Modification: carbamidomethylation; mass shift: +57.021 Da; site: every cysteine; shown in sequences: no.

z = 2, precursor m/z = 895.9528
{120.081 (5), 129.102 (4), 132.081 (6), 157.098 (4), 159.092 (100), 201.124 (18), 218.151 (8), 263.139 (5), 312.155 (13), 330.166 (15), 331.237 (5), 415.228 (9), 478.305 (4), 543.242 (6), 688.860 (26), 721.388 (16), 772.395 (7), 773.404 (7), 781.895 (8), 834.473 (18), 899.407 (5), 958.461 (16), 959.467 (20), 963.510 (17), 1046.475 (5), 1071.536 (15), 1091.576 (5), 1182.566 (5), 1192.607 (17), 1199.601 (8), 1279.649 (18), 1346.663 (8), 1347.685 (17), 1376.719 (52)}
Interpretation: DIWPSTQEIQDFIAK
Chance of being right: 99%
Mods: none
Monoisotopic mass: 1789.8887 Da
Precursor error: +1.3 ppm
Protein match: Aconitate hydratase (acnA, Q57FS8)
Position in protein: 587-601
Precursor neutral mass: 1789.891 Da
Explained peaks:
ion	m/z
immonium F	120.081
y(1)-H2O	129.102
immonium W	159.092
a(2)	201.124
y(2)	218.151
y(3)	331.237
y(4)	478.305
PSTQE internal	543.242
y(12)++	688.860
y(6)	721.388
y(13)++	781.895
y(7)	834.473
y(8)	963.510
y(9)	1091.576
y(10)	1192.607
y(11)	1279.649
y(12)	1376.719
Another precursor seems to contribute: LSEIFQIADSYTVFR/2 at m/z 894.96, with b(3) 330.166, y(6) 772.395, y(8) 958.461, y(10) 1199.601

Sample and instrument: Species: Brucella abortus. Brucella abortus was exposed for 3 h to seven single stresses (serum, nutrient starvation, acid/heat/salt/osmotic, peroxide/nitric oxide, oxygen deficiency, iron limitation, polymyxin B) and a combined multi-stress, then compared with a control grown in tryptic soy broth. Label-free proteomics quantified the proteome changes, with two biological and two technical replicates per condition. Sample conditions: strain: 104-M; material: cells. Proteins were subjected to digestion with trypsin. Acquisition was done on Q Exactive.